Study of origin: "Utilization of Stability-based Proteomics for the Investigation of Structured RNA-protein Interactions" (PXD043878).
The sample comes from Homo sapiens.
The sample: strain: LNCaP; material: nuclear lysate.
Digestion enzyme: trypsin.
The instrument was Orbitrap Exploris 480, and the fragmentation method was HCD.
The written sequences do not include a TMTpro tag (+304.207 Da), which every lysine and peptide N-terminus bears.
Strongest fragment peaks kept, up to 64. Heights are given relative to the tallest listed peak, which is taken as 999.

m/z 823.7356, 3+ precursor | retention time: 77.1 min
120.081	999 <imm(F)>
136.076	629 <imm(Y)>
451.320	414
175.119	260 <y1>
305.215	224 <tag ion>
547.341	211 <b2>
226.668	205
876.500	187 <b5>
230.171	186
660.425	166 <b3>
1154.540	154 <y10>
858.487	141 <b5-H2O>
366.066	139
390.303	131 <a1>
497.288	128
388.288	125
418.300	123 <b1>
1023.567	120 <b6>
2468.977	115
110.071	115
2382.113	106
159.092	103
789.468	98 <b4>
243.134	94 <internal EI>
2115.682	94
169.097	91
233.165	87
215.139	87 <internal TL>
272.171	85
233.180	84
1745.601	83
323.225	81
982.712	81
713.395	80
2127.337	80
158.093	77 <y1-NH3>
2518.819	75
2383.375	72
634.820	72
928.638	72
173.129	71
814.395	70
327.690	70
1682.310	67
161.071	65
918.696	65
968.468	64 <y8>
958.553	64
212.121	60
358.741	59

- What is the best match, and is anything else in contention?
  IEIESFYEGEDFSETLTR - very high, 99%

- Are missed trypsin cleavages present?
  Zero missed sites.

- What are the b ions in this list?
  b1, b2, b3, b4, b5 and b6.

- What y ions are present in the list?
  y1, y8 and y10.